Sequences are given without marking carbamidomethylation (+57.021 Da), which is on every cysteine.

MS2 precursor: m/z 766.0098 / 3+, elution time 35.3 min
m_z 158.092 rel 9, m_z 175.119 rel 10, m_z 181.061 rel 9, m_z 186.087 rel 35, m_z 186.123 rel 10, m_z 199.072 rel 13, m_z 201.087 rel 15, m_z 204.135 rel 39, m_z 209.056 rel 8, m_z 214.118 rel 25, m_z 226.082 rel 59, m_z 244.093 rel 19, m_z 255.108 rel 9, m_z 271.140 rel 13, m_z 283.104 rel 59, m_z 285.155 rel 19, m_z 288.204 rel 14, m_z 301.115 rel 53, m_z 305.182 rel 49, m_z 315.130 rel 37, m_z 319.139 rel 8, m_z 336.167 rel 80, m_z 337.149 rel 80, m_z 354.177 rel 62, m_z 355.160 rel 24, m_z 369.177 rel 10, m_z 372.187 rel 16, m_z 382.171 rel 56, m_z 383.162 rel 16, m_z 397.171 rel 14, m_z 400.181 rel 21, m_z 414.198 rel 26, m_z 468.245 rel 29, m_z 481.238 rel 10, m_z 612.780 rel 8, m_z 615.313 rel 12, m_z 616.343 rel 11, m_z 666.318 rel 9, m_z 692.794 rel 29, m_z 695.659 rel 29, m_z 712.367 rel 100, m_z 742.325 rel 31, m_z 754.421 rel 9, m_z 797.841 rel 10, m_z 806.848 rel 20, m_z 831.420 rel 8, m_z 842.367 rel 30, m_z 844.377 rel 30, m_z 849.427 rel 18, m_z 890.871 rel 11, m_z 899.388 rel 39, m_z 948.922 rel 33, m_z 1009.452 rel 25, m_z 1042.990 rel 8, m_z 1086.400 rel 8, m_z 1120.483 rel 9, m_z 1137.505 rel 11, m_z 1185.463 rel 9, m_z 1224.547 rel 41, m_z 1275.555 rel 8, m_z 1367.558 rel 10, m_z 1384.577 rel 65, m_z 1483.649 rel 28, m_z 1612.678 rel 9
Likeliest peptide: ENGVVNAEVCSQCHPFYTGK
Reliability: very high, 99%
Mods: only the fixed ones
Bond coverage: 17 of 19
From protein: Large ribosomal subunit protein bL31 (rpmE, Q0RD99)
Residues: 29-48
Taxon: Frankia alni
Observed mass: 2295.008 Da
Stretches of unproven order: E1-N2, G19-K20
Assigned peaks: int(NA-28) (158.09) | int(NA) (186.09) | y2-18 (186.12) | int(AE) (201.09) | y2 (204.14) | int(VN) (214.12) | b2-18 (226.08) | b2 (244.09) | int(NGV) (271.14) | b3-18 (283.10) | int(VNA) (285.16) | b3 (301.12) | y3 (305.18) | int(NAE) (315.13) | a4 (372.19) | b4-18 (382.17) | b4 (400.18) | int(VNAE) (414.20) | y4 (468.25) | b5-18 (481.24) | y10^2 (612.78) | y5 (615.31) | b7-18 (666.32) | y11^2 (692.79) | y6 (712.37) | y12^2 (742.33) | y13-18^2 (797.84) | y13^2 (806.85) | y7-18 (831.42) | y14^2 (842.37) | y7 (849.43) | y15-17^2 (890.87) | y15^2 (899.39) | y16^2 (948.92) | y8 (1009.45) | y9-17 (1120.48) | y9 (1137.51) | y10 (1224.55) | y11-17 (1367.56) | y11 (1384.58) | y12 (1483.65) | y13 (1612.68)

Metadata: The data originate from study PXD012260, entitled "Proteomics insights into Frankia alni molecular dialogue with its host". Sample source (organism): Frankia alni ACN14a. Sample details: strain: ACN14a. Proteolytic enzyme: trypsin. What were the spectra measured on? Q Exactive.